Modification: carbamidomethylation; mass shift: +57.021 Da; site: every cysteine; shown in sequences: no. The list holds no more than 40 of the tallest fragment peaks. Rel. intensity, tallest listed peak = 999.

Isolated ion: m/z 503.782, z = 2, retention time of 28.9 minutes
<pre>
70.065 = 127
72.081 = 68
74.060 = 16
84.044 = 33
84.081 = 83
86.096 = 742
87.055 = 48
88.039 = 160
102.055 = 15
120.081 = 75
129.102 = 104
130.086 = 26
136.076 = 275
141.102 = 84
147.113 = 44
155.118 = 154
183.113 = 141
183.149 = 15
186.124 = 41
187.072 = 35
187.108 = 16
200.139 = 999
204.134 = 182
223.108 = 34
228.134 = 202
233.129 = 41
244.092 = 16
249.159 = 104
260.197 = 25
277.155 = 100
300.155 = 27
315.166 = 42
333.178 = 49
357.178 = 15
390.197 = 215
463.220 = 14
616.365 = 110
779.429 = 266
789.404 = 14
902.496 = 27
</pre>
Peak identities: 200.139: a2 | 86.096: imm(L/I) | 136.076: imm(Y) | 779.429: y7 | 390.197: y4 | 228.134: b2 | 204.134: y2 | 616.365: y6 | 129.102: y1-H2O | 249.159: internal-IY-CO | 277.155: internal-IY | 84.081: imm(K-NH3) | 333.178: y3 | 87.055: a1 | 147.113: y1 | 315.166: y3-H2O | 186.124: y2-H2O | 187.072: internal-GE | 84.044: imm(E-H2O) | 300.155: internal-LGE | 130.086: y1-NH3 | 244.092: internal-GEG | 187.108: y2-NH3 | 102.055: imm(E) | 357.178: internal-LGEG
Best match: NIYILGEGK
Confidence: firm
Mods: none; Calculated mass: 1005.5495 Da; Share of listed intensity explained: 79%; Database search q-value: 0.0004; Protein: Bifunctional DNA-directed RNA polymerase subunit beta-beta' (rpoBC, Q9ZK23); Neutral mass: 1005.549 Da; Residues whose order the peaks leave open: N1-I2

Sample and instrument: Experimental condition: organism: Helicobacter pylori. Digestion was done with trypsin.